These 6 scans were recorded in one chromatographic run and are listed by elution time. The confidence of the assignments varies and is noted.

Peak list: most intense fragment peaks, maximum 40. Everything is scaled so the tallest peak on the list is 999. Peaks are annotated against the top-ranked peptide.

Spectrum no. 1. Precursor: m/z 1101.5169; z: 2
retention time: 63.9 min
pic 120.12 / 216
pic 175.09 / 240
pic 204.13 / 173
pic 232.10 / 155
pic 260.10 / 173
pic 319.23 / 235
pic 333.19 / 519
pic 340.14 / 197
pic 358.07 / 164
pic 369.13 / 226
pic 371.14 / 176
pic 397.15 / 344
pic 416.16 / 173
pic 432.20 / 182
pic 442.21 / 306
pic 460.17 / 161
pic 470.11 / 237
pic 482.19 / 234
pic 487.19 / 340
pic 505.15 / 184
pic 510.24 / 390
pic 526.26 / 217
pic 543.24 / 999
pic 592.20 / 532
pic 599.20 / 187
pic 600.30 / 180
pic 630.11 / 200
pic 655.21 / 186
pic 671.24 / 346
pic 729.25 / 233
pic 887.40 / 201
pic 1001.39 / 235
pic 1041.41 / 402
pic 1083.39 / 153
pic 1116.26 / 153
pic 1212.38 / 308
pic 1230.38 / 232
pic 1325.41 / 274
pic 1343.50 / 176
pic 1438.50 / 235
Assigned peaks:
175.09  y1 +R
333.19  y3 +GT
543.24  y5 +PI
671.24  y6 +Q
887.40  y8 +SE
1001.39  y9 +N
1212.38  y11 +NN(-nh3)
1325.41  y12 +L
1438.50  y13 +I
505.15  b5
526.26  y5-NH3
416.16  b4-H2O
487.19  b5-H2O
Peptide candidates:
* FDGNAC(cam)VILNN(-nh3)NSEQPIGTR 35%
* FDGNAC(cam)VILN(-nh3)NNSEQPIGTR 35%
* other 30%
Localization is not certain.

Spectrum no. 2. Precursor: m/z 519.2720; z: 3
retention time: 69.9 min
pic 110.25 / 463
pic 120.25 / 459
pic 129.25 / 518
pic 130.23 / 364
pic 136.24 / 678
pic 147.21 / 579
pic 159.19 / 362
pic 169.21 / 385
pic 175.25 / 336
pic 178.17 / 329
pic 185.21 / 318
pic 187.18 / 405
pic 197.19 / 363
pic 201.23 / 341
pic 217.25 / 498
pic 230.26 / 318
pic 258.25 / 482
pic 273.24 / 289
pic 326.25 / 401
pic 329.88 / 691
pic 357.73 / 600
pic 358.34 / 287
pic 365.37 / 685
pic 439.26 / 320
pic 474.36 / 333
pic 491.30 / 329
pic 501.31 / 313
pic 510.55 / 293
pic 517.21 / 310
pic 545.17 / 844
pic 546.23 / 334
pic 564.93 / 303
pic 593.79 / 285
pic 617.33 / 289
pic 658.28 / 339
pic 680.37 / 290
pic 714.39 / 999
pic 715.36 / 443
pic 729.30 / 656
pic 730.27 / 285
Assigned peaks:
147.21  y1 +K
617.33  y5
714.39  y6 +P
357.73  y6++
545.17  b4
273.24  b4++
658.28  b5 +I
329.88  b5++
729.30  b6 +A
365.37  b6++
178.17  a1
546.23  b4 13C
715.36  y6 13C
730.27  b6 13C
Peptide candidates:
* (ac)-YSDHIALPVEIEK 85%
* other 15%
Calculated monoisotopic mass: 1554.7930 Da | Precursor error: +0.8 ppm | Cleavages seen: 6 of 12

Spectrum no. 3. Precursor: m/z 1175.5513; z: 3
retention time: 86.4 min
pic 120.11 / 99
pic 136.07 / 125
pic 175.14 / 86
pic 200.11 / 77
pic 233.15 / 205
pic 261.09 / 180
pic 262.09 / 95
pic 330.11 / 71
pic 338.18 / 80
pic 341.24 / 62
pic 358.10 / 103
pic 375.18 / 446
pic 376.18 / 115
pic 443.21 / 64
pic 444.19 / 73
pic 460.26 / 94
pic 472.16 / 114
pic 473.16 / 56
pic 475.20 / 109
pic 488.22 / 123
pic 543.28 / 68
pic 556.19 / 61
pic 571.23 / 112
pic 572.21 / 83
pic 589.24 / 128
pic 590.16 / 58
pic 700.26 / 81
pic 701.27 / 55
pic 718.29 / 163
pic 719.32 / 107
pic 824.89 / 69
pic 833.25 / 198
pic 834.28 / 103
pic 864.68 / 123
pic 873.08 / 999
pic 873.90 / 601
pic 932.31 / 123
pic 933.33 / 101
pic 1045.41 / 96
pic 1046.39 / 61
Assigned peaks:
175.14  y1 +R
338.18  y2 +Y
475.20  y3 +H
589.24  y4 +N
718.29  y5 +E
833.25  y6 +D
932.31  y7 +V
1045.41  y8 +L
824.89  y13++
873.08  y14++ +P
261.09  b2 +LF
375.18  b3 +N
488.22  b4 +L
571.23  y4-H2O
700.26  y5-H2O
358.10  b3-NH3
233.15  a2
460.26  a4
120.11  Imm-F
136.07  Imm-Y
376.18  b3 13C
590.16  y4 13C
834.28  y6 13C
1046.39  y8 13C
Peptide candidates:
* LFNLLENNQSQSN(deam)GGYPPYNVELVDENHYR 20%
* LFNLLENNQSQSNGGYPPYN(deam)VELVDENHYR 5%
* other 75%
Localization is not certain.

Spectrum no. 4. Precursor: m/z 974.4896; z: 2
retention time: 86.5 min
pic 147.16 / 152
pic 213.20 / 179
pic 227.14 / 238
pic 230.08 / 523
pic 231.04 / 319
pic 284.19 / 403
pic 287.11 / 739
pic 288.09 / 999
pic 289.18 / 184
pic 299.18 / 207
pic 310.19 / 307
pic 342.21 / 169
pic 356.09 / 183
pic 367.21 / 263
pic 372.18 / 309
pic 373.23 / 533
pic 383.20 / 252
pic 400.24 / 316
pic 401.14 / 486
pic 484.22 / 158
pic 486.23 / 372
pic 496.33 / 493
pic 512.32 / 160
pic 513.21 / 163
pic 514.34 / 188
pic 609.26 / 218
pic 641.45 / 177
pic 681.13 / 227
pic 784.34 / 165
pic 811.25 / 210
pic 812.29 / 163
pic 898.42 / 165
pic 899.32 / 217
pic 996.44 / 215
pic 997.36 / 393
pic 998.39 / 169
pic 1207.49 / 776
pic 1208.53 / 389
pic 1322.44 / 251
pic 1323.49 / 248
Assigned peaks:
147.16  y1 +K
310.19  y2 +Y
811.25  y6
997.36  y7 +W
1207.49  y9 +PI
1322.44  y10 +D
230.08  b2 +TQ
287.11  b3 +G
400.24  b4 +L
513.21  b5 +L
383.20  b4-NH3
496.33  b5-NH3
609.26  b6-NH3
372.18  a4
998.39  y7 13C
1208.53  y9 13C
1323.49  y10 13C
Peptide candidates:
* TQGLLLDPIWEQ(deam)ENYK 65%
* TQGLLLDPIWEQEN(deam)YK 15%
* other 20%
Localization is not certain.

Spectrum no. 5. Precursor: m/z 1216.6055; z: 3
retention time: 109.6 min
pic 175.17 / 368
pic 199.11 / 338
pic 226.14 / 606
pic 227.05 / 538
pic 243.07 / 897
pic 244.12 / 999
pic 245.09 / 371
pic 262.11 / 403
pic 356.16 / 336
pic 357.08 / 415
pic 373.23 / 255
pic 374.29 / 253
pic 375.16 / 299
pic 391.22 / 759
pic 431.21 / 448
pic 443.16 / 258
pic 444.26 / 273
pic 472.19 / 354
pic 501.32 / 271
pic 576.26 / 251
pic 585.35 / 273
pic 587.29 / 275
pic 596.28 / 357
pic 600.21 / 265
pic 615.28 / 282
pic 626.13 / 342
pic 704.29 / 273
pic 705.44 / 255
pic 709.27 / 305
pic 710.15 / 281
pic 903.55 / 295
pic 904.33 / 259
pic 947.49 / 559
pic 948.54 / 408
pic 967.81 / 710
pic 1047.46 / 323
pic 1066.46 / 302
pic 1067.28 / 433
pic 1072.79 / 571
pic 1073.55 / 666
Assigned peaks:
391.22  y3 +PFK
576.26  y5 +GK
704.29  y6 +Q
947.49  y9 +GSV
1072.79  y19++
244.12  b2 +N(deam)Q
357.08  b3 +L
444.26  b4 +S
373.23  y3-H2O
501.32  y4-H2O
948.54  y9 13C
Peptide candidates:
* N(deam)QLSSNC(cam)DSIAALEPQFQNLQELVGSVQGKPFK 25%
* NQLSSNC(cam)DSIAALEPQFQNLQELVGSVQ(deam)GKPFK 20%
* NQ(deam)LSSNC(cam)DSIAALEPQFQNLQELVGSVQGKPFK 15%
* NQLSSN(deam)C(cam)DSIAALEPQFQNLQELVGSVQGKPFK 15%
* other 25%
Localization is not certain.

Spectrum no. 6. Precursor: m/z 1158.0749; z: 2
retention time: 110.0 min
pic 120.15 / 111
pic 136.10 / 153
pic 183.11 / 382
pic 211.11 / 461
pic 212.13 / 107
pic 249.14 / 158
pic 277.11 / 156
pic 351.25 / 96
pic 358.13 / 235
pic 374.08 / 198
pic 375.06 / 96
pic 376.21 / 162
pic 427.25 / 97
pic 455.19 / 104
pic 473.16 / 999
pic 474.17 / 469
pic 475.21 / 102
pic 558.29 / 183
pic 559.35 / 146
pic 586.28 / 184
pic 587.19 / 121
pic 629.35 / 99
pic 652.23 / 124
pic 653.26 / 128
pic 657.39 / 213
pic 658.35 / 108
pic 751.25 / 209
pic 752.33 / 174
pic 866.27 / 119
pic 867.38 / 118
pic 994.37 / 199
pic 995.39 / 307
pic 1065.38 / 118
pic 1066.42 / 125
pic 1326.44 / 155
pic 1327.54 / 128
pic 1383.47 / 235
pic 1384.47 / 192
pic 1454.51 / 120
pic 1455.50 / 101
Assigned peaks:
351.25  y3 +GFK
652.23  y6 +N(-nh3)GF
751.25  y7 +V
866.27  y8 +D
994.37  y10 +GA
1065.38  y11 +A
277.11  b2 +LY
374.08  b3 +P
249.14  a2
120.15  Imm-F
136.10  Imm-Y
Peptide candidates:
* LYPLFDIAGPYAGADVN(-nh3)GFGFK 35%
* other 65%

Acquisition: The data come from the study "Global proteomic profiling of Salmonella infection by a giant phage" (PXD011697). Sample: Salmonella phage SPN3US. Recorded for this sample: material: cells; medium: M9CA medium with glucose. The proteins were cleaved with trypsin. The instrument used was Orbitrap Fusion Lumos. Fragment m/z values are accurate only to about 0.5.